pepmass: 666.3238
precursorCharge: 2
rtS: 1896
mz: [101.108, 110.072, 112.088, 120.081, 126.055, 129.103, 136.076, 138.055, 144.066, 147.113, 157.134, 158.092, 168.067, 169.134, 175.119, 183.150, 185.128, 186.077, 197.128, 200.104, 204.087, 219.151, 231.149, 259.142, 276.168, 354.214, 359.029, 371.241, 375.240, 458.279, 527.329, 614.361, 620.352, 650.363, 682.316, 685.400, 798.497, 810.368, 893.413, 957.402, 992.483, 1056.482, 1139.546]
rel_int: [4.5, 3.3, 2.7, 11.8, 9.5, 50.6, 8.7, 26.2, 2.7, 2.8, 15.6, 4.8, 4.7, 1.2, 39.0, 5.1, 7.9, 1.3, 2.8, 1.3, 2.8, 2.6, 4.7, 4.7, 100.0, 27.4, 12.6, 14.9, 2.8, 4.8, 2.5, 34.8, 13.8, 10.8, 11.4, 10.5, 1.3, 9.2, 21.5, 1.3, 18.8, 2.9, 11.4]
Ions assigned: y(1) at 175.119, y(6) at 682.316, y(7) at 810.368, y(8) at 957.402, b(2) at 276.168, b(3) at 375.240, b(9) at 1056.482, y(1)-NH3 at 158.092, y(8)-CH4SO at 893.413, y(9)-CH4SO at 992.483, y(10)-CH4SO at 1139.546, b(2)-NH3 at 259.142, b(4)-CH4SO at 458.279, a(1) at 101.108, R-NH3 immonium at 112.088, F immonium at 120.081, Y immonium at 136.076
Peptide candidates:
  KFVM[+15.9949]QGAYDTR (prob. 0.99)
Theoretical neutral mass: 1330.6340 Da | Error: -0.7 ppm | Explained intensity: 49% | Bond coverage: 6 of 10 | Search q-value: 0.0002 | Measured neutral mass: 1330.633 Da | Order taken from the database: K1-F2, G6-D9

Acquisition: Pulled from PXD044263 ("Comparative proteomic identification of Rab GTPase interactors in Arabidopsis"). The sample derives from Arabidopsis thaliana. The proteins underwent trypsin digestion. Tandem mass spectra were obtained on Q Exactive.